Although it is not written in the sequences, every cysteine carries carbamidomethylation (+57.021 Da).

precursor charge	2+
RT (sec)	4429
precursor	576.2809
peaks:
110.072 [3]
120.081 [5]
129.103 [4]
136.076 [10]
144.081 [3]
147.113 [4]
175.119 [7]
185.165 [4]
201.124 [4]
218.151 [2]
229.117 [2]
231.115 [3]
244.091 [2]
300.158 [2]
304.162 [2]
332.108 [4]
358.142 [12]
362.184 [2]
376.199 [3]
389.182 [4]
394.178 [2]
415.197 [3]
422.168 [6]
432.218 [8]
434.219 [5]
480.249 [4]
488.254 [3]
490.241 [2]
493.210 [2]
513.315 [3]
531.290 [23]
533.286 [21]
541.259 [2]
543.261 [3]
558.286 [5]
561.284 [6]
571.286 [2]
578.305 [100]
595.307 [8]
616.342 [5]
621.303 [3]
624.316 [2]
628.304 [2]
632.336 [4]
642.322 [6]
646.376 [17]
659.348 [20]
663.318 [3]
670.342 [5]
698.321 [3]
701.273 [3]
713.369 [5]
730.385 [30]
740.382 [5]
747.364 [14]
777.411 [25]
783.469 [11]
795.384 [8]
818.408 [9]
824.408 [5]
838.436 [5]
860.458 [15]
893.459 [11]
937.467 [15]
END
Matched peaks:
- 120.081: imm(F)
- 136.076: imm(Y)
- 175.119: y1
- 231.115: a2
- 304.162: y2
- 394.178: a3
- 415.197: y3-NH3
- 422.168: b3
- 432.218: y3
- 493.210: b4
- 531.290: y4
- 642.322: y5-NH3
- 659.348: y5
- 730.385: y6
ID: (pyro)-QFYAQVQER (confidence 0.99)
Elemental formula: C52H74N14O16
Calculated mass: 1150.5407 Da
Error: +5.7 ppm
Share of listed intensity explained: 25%
Neutral mass: 1150.547 Da
Residues whose order the peaks leave open: Q1-Y3
Another precursor seems to contribute: EVM(ox)MIVMQR (2+, m/z 576.78): b2 229.117, y3 434.219, y4 533.286, y5 646.376, y6 777.411

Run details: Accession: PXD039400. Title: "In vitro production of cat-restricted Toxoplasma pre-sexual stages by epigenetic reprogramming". Species listed for the study: Homo sapiens and Toxoplasma gondii RH. The study tests whether the transcription factors AP2XII-1 and AP2XI-2 repress merozoite genes in Toxoplasma tachyzoites. Human fibroblasts were infected with an RH strain in which both factors carry auxin-inducible degrons. The cells were treated with indole-3-acetic acid for 24, 32 or 48 h or mock-treated, and whole-proteome changes were measured in three biological replicates per condition. Recorded for this sample: strain: RH AP2XII-1 mAID / AP2XI-2 mAID; material: infected human foreskin fibroblast cells; genotype: AP2XII-1 and AP2XI-2 conditional double knockdown (auxin-inducible degron); treatment: indole-3-acetic acid (AP2 depletion); time: 48 h; medium: DMEM with 10% fetal bovine serum. Peptides were generated by digestion with trypsin. Data were collected on Q Exactive HF.